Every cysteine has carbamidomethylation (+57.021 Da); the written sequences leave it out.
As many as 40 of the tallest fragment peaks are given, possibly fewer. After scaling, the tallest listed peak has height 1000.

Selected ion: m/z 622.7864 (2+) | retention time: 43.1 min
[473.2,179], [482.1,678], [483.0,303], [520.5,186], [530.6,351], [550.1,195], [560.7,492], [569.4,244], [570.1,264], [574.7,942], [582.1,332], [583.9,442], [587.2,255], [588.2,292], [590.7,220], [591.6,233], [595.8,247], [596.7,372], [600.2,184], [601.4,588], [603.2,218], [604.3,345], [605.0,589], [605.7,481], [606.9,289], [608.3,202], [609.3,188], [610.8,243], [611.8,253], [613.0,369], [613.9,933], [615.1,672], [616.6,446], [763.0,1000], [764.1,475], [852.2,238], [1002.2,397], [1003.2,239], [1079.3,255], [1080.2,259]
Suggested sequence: no reliable match
Observed mass: 1243.558 Da

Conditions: Proteolysis: trypsin. Fragmented by CID. Fragments were measured at unit resolution, so match them within 0.5 m/z.